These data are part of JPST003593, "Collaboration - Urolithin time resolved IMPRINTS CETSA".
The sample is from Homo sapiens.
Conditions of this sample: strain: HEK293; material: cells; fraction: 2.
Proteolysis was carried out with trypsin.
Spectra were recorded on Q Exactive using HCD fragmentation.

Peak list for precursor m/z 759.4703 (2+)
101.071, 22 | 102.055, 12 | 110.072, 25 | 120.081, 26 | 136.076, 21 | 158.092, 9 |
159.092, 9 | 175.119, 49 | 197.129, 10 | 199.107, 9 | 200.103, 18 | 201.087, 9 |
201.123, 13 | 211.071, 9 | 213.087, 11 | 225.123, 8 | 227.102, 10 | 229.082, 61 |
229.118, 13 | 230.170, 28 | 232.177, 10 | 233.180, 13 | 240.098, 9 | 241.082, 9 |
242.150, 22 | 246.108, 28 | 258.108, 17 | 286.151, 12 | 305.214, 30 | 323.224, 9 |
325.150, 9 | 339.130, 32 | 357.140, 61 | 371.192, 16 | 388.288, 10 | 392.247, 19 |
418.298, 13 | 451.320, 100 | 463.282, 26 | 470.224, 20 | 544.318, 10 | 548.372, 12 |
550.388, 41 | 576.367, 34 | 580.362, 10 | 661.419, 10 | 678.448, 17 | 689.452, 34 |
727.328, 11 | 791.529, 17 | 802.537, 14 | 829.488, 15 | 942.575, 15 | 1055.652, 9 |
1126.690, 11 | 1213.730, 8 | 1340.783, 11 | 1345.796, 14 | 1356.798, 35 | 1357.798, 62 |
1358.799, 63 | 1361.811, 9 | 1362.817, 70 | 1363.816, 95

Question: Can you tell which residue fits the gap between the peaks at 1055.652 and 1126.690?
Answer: The gap equals 71.038 and corresponds to alanine (A), which has a residue mass of 71.037.

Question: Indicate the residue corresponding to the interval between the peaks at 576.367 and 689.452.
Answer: The step is 113.085; leucine or isoleucine (L/I) has residue mass 113.084 and matches it.

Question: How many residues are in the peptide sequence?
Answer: The peptide has 12 residues.

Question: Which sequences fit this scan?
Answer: (+304.21)-SAIILATAGLQR, probability 99%

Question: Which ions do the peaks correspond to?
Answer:
101.071: imm Q
158.092: y1-NH3
175.119: y1
286.151: y2-NH3
305.214: cleaved tag
392.247: b1
463.282: b2
544.318: y5
548.372: a3
576.367: b3
689.452: b4
802.537: b5
829.488: y8
942.575: y9
1055.652: y10
1126.690: y11

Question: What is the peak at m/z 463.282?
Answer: The m/z 463.282 peak is b2, meaning the first 2 residues (SA), charge 1+.

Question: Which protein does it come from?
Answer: Porphobilinogen deaminase (HMBS, P08397), residues 184 to 195.